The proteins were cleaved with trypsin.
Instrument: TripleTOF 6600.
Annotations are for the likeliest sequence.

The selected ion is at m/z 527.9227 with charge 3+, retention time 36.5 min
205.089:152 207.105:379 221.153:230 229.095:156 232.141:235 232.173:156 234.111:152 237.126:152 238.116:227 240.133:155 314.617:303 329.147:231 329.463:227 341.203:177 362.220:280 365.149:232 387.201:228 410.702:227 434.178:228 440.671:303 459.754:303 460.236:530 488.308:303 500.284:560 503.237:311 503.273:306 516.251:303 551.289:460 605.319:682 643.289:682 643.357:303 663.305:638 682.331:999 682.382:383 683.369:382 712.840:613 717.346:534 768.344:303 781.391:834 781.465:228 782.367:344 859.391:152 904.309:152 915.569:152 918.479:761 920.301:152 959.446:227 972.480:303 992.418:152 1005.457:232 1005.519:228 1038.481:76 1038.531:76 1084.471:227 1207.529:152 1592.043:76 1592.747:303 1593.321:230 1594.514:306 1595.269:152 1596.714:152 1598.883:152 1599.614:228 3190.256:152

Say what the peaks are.
y2 = 232.14, y5 = 551.29, y6 = 682.33, y7 = 781.39, y8 = 918.48, y9 = 1005.52, y9²⁺ = 503.24, y11²⁺ = 605.32, b10²⁺ = 516.25, y4-NH3 = 387.20, b3-H2O = 240.13

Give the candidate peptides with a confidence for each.
GTVDGFSHVMFATGR (99%)

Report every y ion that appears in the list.
y2, y5, y6, y7, y8, y9 and y11.

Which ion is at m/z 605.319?
Peak at m/z 605.319, assigned y11²⁺: the last 11 residues (GFSHVMFATGR), charge 2+.

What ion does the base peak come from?
m/z 682.331 corresponds to y6, i.e. the last 6 residues (MFATGR), charge 1+.